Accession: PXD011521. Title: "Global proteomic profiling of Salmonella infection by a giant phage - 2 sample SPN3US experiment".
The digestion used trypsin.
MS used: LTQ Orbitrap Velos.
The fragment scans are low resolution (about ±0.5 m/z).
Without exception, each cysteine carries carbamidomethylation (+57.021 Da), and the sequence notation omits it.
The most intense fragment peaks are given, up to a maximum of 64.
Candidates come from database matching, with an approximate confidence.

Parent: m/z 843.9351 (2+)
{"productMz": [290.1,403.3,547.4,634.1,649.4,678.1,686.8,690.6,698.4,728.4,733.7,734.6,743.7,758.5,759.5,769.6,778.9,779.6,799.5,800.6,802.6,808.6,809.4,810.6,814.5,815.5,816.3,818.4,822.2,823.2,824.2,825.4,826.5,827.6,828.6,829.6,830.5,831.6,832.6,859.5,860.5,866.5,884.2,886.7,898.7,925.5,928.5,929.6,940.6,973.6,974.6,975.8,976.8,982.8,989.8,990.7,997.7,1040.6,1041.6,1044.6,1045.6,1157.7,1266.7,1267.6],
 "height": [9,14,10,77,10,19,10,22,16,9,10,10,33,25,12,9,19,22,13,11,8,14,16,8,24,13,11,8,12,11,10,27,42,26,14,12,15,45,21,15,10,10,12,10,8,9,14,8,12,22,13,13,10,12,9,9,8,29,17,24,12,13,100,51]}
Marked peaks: {"y7": 830.5, "y9 +PI": 1040.6, "y11 +PE": 1266.7, "y11^2+": 634.1, "y12^2+ +L": 690.6, "b4-18": 403.3, "y2 or b3-18": 290.1, "y9 isotope": 1041.6, "y11 isotope": 1267.6}
Rank 1: GYSLPEPIQLLDADR 0.99
Modified residues: none; Elemental formula: C75H119N19O25; Precursor error: -4.0 ppm; Explained intensity: 29%; Order not shown by the fragments: G1-S3, P5-E6, P7-I8, Q9-R15